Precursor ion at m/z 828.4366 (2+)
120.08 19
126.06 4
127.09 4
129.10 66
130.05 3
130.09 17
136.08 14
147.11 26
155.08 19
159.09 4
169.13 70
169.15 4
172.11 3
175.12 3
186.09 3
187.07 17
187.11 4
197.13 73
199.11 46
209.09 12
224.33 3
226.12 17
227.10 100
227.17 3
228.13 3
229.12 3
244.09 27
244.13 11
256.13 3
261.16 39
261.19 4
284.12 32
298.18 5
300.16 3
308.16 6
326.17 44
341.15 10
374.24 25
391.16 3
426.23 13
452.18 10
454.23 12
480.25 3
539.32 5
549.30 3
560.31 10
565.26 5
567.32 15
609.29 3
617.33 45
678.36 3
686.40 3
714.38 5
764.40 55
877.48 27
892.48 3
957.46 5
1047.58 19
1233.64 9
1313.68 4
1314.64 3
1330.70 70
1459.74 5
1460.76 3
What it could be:
* VPEPGEGLLFGGELNK (very strong, 99%)
Theoretical neutral mass: 1654.8566 Da
Precursor mass error: +1.2 ppm
Intensity explained: 88%
Protein: Carbamoyl phosphate synthase arginine-specific large chain, mitochondrial (SMACR_04331, A0A8S9A1H8)
Taxon: Sordaria macrospora
Neutral mass: 1654.859 Da
Ions assigned:
120.08 19 imm. F
126.06 4 none
127.09 4 int. PG-CO
129.10 66 y(1)-H2O
130.05 3 none
130.09 17 y(1)-NH3
136.08 14 none
147.11 26 y(1)
155.08 19 int. PG
159.09 4 none
169.13 70 a(2)
169.15 4 none
172.11 3 none
175.12 3 none
186.09 3 none
187.07 17 int. GE
187.11 4 none
197.13 73 b(2)
199.11 46 int. PE-CO
209.09 12 int. PE-H2O
224.33 3 none
226.12 17 none
227.10 100 int. PE
227.17 3 int. LL
228.13 3 int. LN
229.12 3 none
244.09 27 int. GEG
244.13 11 y(2)-NH3
256.13 3 none
261.16 39 y(2)
261.19 4 none
284.12 32 int. EPG
298.18 5 a(3)
300.16 3 int. EGL
308.16 6 b(3)-H2O
326.17 44 b(3)
341.15 10 int. PGEG
374.24 25 y(3)
391.16 3 int. FGGE
426.23 13 none
452.18 10 none
454.23 12 int. PGEGL
480.25 3 b(5)
539.32 5 none
549.30 3 none
560.31 10 y(5)
565.26 5 none
567.32 15 int. PGEGLL
609.29 3 b(6)
617.33 45 y(6)
678.36 3 none
686.40 3 none
714.38 5 none
764.40 55 y(7)
877.48 27 y(8)
892.48 3 b(9)
957.46 5 none
1047.58 19 y(10)
1233.64 9 y(12)
1313.68 4 y(13)-NH3
1314.64 3 none
1330.70 70 y(13)
1459.74 5 y(14)
1460.76 3 none

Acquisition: This one is from Sordaria macrospora. Mycelium grown 3 days in BMM, biotin pulse; lysis, Strep-Tactin affinity capture of biotinylated proteins, SDS-PAGE, in-gel trypsin digestion, C18 StageTips; nanoLC C18 on Q Exactive HF, data-dependent top10 HCD; MaxQuant LFQ. Sample details: material: mycelium, biotin affinity-enriched proteins; medium: Biomalt maize medium. The digest was prepared with trypsin. These spectra were measured on Q Exactive HF. Where isotope peaks gave a fragment's charge, it was converted to its singly charged m/z.